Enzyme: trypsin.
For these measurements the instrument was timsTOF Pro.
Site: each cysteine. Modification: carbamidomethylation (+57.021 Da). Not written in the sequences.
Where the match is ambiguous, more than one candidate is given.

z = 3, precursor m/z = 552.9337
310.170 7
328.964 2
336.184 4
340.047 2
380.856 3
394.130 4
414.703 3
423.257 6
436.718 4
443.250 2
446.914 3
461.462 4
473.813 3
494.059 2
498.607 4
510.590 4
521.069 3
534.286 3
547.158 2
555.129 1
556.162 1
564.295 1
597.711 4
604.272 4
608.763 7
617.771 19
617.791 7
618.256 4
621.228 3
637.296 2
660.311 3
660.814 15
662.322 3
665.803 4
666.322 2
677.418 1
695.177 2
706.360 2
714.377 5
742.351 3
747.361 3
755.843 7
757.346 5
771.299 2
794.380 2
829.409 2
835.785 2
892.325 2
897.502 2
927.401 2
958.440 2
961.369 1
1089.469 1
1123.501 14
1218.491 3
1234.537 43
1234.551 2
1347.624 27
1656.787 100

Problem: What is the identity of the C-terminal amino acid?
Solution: Residue: lysine (K).

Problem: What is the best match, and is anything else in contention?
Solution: ERRQEEDYQLYK (very high)

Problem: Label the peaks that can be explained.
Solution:
y2: 310.170
y3: 423.257
y5: 714.377
y6: 829.409
y7: 958.440
b6++: 414.703
b9: 1234.551
b9++: 617.771
b10: 1347.624
b11++: 755.843
y4-NH3: 534.286
b8-NH3: 1089.469
b9-H2O++: 608.763
b10-NH3++: 665.803
parent: 1656.787